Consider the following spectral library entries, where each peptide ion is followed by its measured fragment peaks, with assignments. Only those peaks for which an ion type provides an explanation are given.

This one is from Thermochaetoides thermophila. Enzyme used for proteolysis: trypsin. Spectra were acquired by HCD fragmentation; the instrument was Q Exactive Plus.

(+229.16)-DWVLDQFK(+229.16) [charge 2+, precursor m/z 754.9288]
120.08  3 = immonium F
159.09  3 = immonium W
230.17  68 = intact tag
258.16  2 = int(WV-CO)
286.15  2 = int(WV)
345.20  81 = b1
357.18  1 = int(LDQ)
359.25  1 = y1-NH3
376.27  41 = y1
503.28  23 = a2
523.34  32 = y2
531.28  66 = b2
602.35  18 = a3
630.34  68 = b3
633.39  5 = y3-H2O
634.37  18 = y3-NH3
651.40  87 = y3
715.43  4 = a4
743.43  31 = b4
745.92  14 = p-H2O^2+
746.42  18 = p-NH3^2+
749.41  3 = y4-NH3
766.43  47 = y4
840.44  2 = b5-H2O
858.45  100 = b5
861.50  1 = y5-H2O
879.51  62 = y5
958.52  5 = a6
978.58  25 = y6
986.51  25 = b6
1105.59  4 = a7
1133.58  11 = b7
1147.63  2 = y7-NH3
1164.66  26 = y7
Reliability: 99%

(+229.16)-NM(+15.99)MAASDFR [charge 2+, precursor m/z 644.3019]
112.09  1 = immonium R-NH3
120.08  4 = immonium F
158.09  2 = y1-NH3
175.12  9 = y1
230.17  12 = intact tag
305.16  5 = y2-NH3
316.22  7 = a1
322.19  86 = y2
344.21  6 = b1
427.25  3 = b2-CH4SO
491.25  2 = b2
507.22  1 = y4-NH3
558.29  4 = b3-CH4SO
612.30  100 = p-CH4SO^2+
622.29  2 = b3
629.33  5 = b4-CH4SO
666.32  2 = y6
693.32  3 = b4
700.36  5 = b5-CH4SO
764.36  2 = b5
787.40  3 = b6-CH4SO
797.36  3 = y7
880.40  3 = y8-CH4SO
902.42  53 = b7-CH4SO
966.42  15 = b7
1049.49  2 = b8-CH4SO
Reliability: 98%

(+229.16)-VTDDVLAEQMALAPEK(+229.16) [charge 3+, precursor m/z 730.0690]
230.17  9 = intact tag
301.69  15 = y3^2+
314.17  4 = int(LAE)
329.14  8 = int(AEQ)
329.24  2 = b1
331.14  5 = int(QMA)
376.27  24 = y1
505.32  7 = y2
545.31  6 = b3
558.82  2 = y8^2+
602.37  100 = y3
660.34  15 = b4
673.41  36 = y4
759.41  51 = b5
786.49  18 = y5
857.53  11 = y6
872.49  51 = b6
943.53  36 = b7
1072.57  21 = b8
1200.63  10 = b9
1402.71  3 = b11
Reliability: 99%

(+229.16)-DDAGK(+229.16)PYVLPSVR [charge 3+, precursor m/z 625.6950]
175.12  63 = y1
185.09  7 = int(PS)
230.17  45 = intact tag
257.16  6 = y2-NH3
345.20  25 = b1
441.24  28 = y4-NH3
458.27  24 = y4
460.22  53 = b2
473.27  80 = b5^2+
531.26  5 = b3
554.33  7 = y5-NH3
571.36  20 = y5
588.28  5 = b4
603.33  43 = b7^2+
619.69  16 = p-H2O^3+
652.86  88 = b8^2+
670.42  13 = y6
672.91  11 = y10^2+
708.43  80 = y11^2+
709.40  100 = b9^2+
757.93  5 = b10^2+
765.95  31 = y12^2+
792.44  16 = b11-H2O^2+
801.45  27 = b11^2+
833.49  11 = y7
841.98  5 = b12-H2O^2+
913.51  6 = y8-NH3
930.54  76 = y8
945.54  6 = b5
Reliability: 99%

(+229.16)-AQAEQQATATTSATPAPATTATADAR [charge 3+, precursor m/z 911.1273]
101.07  2 = immonium Q
141.10  3 = int(PA-CO)
145.10  2 = int(AT-CO)
155.08  2 = int(AT-H2O)
169.10  4 = int(PA)
173.09  4 = int(AT)
175.12  2 = y1
242.11  2 = int(TSA-H2O)
246.16  22 = y2
252.13  1 = int(ATP-H2O)
257.12  3 = int(QQ)
260.12  3 = int(TSA)
270.14  2 = int(ATP)
301.21  1 = b1
429.26  4 = b2
487.75  7 = y10^2+
500.30  8 = b3
533.27  2 = y5
571.79  2 = y12^2+
604.30  4 = y6
622.32  2 = y13^2+
629.34  19 = b4
705.35  6 = y7
757.40  21 = b5
806.40  6 = y8
857.47  2 = a6
877.44  4 = y9
885.46  18 = b6
928.50  1 = a7
956.50  24 = b7
974.49  32 = y10
1039.53  4 = b8-H2O
1045.53  7 = y11
1057.55  16 = b8
1110.57  5 = b9-H2O
1124.57  2 = y12-H2O
1125.55  2 = y12-NH3
1128.58  16 = b9
1142.58  100 = y12
1211.61  2 = b10-H2O
1229.63  6 = b10
1243.63  18 = y13
1296.66  3 = y14-H2O
1312.66  1 = b11-H2O
1314.66  9 = y14
1330.68  2 = b11
1383.68  3 = y15-H2O
1399.70  1 = b12-H2O
1401.69  7 = y15
1417.71  2 = b12
1470.74  2 = b13-H2O
1502.74  3 = y16
1589.80  2 = b14
Reliability: 99%

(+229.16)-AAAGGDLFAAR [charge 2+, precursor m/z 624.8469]
120.08  28 = immonium F
158.09  7 = y1-NH3
175.12  72 = y1
230.17  100 = intact tag
273.21  7 = a1
301.21  9 = b1
372.24  5 = b2
443.28  5 = b3
577.35  18 = y5
672.35  24 = b6
785.43  12 = b7
932.51  5 = b8
948.49  14 = y10
Reliability: 99%